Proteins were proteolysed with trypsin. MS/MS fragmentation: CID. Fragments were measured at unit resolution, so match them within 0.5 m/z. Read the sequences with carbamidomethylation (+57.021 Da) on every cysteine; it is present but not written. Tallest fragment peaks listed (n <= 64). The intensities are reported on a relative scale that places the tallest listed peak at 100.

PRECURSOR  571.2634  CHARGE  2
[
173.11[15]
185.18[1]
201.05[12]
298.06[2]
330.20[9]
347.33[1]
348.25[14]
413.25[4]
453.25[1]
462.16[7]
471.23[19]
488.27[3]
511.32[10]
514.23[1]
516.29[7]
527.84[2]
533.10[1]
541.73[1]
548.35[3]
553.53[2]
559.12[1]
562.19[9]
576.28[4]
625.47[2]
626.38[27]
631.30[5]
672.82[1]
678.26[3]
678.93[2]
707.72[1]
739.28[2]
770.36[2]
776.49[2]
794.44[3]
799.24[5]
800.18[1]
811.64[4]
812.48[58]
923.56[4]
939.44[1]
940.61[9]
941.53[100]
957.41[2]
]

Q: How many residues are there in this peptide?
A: The peptide is 8 residues long.

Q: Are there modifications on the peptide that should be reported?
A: Yes. Modification(s): a heavy SILAC label on R8.

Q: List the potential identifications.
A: SIEWDYYR[Label:13C(6)15N(4)]
Confidence: 99%
Not ruled out: none

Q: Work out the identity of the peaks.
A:
ion	m/z
a2	173.11
y1	185.18
b2	201.05
b3	330.20
y2	348.25
y6^2	471.23
a4	488.27
y3	511.32
b4	516.29
y7^2	527.84
precursor-18^2	562.19
y4	626.38
b5	631.30
y5	812.48
y6-18	923.56
b7-18	939.44
y6	941.53
b7	957.41

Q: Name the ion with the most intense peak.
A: That peak, m/z 941.53, is y6: the last 6 residues (EWDYYR), charge 1+.